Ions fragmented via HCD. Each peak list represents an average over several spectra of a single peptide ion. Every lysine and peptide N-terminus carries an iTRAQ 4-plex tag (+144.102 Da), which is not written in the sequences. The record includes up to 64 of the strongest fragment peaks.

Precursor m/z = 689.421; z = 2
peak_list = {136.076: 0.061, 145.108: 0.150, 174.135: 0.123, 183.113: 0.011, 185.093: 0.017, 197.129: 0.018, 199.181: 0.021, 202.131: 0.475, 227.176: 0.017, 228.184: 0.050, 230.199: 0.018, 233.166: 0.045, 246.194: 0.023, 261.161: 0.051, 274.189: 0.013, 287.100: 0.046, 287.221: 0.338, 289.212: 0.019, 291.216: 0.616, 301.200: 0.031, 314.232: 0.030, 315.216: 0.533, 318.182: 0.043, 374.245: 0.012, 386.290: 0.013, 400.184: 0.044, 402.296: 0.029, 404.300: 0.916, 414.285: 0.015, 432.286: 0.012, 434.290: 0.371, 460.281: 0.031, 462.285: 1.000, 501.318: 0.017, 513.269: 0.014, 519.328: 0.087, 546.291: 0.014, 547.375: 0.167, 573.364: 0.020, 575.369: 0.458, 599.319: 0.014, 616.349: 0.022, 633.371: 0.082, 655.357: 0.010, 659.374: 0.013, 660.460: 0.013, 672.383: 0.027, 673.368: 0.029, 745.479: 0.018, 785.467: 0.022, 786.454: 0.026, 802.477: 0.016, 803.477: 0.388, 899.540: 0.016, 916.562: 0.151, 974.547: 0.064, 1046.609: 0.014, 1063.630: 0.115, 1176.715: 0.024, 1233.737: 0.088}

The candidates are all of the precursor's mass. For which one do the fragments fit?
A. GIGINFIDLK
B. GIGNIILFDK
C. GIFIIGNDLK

It is C, GIFIIGNDLK.

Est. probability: 99%
Matched peaks:
- tag ion, 145.108
- a1+, 174.135
- int(II-CO), 199.181
- b1+, 202.131
- int(II), 227.176
- int(IF-CO), 233.166
- int(IF), 261.161
- y1-NH3+, 274.189
- int(GND), 287.100
- a2+, 287.221
- y1+, 291.216
- b2+, 315.216
- int(IFI), 374.245
- y2-H2O+, 386.290
- int(IGND), 400.184
- y2+, 404.300
- a3+, 434.290
- b3+, 462.285
- y3-H2O+, 501.318
- y3+, 519.328
- a4+, 547.375
- b4+, 575.369
- y4-NH3+, 616.349
- y4+, 633.371
- y5-H2O+, 672.383
- y5-NH3+, 673.368
- b6+, 745.479
- y6-H2O+, 785.467
- y6-NH3+, 786.454
- y6+, 803.477
- y7-NH3+, 899.540
- y7+, 916.562
- b8+, 974.547
- y8-NH3+, 1046.609
- y8+, 1063.630
- y9+, 1176.715